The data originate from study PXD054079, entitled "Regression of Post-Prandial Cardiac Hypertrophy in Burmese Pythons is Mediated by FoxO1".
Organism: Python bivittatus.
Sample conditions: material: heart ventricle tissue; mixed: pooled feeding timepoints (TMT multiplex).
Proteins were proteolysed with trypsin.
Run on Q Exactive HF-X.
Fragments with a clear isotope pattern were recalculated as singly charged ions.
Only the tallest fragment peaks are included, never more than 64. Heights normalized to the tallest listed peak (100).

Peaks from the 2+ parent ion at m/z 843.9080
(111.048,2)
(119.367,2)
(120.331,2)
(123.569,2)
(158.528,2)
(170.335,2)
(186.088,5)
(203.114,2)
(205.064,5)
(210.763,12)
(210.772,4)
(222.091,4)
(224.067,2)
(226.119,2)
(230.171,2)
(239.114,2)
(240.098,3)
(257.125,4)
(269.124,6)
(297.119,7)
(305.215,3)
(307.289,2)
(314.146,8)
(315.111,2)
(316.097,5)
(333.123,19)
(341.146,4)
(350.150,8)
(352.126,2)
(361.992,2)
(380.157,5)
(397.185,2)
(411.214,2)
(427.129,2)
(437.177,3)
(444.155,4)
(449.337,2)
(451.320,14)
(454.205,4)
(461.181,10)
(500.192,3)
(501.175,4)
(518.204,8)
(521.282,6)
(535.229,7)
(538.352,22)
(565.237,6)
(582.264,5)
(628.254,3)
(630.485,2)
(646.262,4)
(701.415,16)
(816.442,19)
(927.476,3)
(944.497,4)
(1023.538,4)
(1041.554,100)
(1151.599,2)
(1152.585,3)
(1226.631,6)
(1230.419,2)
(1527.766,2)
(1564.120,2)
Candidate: M[Oxidation]GQQGQPQDYSK[TMTpro] - high
Cleavages seen: 10 of 11 | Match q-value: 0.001 | From protein: Far upstream element-binding protein 1 (FUBP1, A0A9F2KUH6) | Organism: Python bivittatus | Observed mass: 1685.801 Da | Residues the ladder does not order: M1-G2
Ion assignments: 1041.554: y6, 538.352: y2, 816.442: y4, 333.123: b3, 701.415: y3, 451.320: y1, 461.181: b4, 518.204: b5, 314.146: internal GQQ, 521.282: y6^2, 1226.631: y8, 269.124: b3-CH4SO, 205.064: b2, 186.088: internal GQ, 582.264: b6-CH4SO, 316.097: b3-NH3, 444.155: b4-NH3, 501.175: b5-NH3, 454.205: b5-CH4SO, 257.125: internal QQ, 944.497: y5, 341.146: internal PQD, 646.262: b6, 1023.538: y6-H2O, 628.254: b6-H2O, 500.192: b5-H2O, 927.476: y5-NH3, 305.215: tag ion, 1152.585: y7-NH3, 397.185: b4-CH4SO, 226.119: internal QP, 1151.599: y7-H2O, 315.111: b3-H2O